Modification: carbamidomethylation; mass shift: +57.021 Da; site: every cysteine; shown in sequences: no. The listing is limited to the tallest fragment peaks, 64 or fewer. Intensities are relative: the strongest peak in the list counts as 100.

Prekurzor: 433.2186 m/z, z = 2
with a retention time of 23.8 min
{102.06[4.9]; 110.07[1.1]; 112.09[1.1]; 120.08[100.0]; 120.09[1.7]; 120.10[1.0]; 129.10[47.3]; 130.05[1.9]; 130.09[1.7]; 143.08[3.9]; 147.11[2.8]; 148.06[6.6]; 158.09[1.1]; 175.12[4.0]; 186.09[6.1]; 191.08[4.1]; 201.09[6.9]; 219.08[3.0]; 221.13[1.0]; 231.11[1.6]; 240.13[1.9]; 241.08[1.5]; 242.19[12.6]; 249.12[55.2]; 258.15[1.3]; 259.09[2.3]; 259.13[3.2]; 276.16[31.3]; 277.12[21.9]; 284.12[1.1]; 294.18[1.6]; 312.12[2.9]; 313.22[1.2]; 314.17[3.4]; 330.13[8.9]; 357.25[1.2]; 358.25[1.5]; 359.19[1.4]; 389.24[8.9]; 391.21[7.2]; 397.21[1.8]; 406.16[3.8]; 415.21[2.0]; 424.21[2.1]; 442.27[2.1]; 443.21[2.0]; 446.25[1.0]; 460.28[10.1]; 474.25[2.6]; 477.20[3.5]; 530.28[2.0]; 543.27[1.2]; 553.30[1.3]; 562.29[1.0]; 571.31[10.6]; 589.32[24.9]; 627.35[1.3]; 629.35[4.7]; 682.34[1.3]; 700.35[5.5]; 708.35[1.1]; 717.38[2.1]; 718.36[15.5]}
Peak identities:
- y1 +K, 147.11
- y3 +EL, 389.24
- y4 +A, 460.28
- y5 +E, 589.32
- b1 +[Acetyl]-S, 130.05
- b2 +F, 277.12
- b3 +E, 406.16
- b4 +A, 477.20
- y1-H2O, 129.10
- y1-NH3, 130.09
- y2-H2O, 242.19
- y4-H2O, 442.27
- y5-H2O, 571.31
- a1, 102.06
- a2, 249.12
- EA internal, 201.09
- EAE-H2O internal, 312.12
- AEL internal, 314.17
- EAE internal, 330.13
- EAEL internal, 443.21
- Imm-F, 120.08
Proposed sequence: [Acetyl]-SFEAELK
Probability: 65%
Other contenders: [Acetyl]-SFEALEK - 20%
Neutral mass: 864.423 Da

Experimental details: Instrument used: Orbitrap Fusion ETD. Fragmentation used: HCD. The sample consists of synthetic peptides.